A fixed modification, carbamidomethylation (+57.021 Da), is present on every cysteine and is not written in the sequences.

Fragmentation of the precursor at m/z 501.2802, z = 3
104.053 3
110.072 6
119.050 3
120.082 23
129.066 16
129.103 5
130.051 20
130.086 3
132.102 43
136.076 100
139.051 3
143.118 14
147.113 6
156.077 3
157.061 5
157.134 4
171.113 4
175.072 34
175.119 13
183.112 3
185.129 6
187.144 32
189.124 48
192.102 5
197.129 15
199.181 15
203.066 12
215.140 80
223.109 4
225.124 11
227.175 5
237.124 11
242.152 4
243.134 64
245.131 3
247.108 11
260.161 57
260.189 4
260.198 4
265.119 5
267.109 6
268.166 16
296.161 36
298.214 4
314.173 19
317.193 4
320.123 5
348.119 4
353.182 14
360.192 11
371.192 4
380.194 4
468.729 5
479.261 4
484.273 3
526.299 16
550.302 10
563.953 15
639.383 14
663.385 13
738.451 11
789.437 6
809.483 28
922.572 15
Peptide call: DSYTLLAVLHELK (0.99)
Mods: none
Formula: C69H112N16O21
Cleavages seen: 8 of 12
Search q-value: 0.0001
Taxon: Paracoccus denitrificans
Neutral mass: 1500.819 Da
Order taken from the database: D1-S2, Y3-L5, H10-E11
Marked peaks:
imm(H) 110.072
y1-H2O 129.103
y1-NH3 130.086
imm(Y) 136.076
y1 147.113
a2 175.072
b2 203.066
y2 260.198
int. LLA 298.214
b3-H2O 348.119
int. LHE 380.194
int. VLHE 479.261
y4 526.299
y5 639.383
y6 738.451
y7 809.483
y8 922.572

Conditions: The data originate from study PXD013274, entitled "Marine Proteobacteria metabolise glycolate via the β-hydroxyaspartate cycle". The sample material stems from Paracoccus denitrificans PD1222. Recorded for this sample: strain: PD1222; material: cells; time: mid-exponential phase; extract: SDS lysate, tryptic peptides (SP3). Protein cleavage by trypsin. Instrument for these spectra: Q Exactive.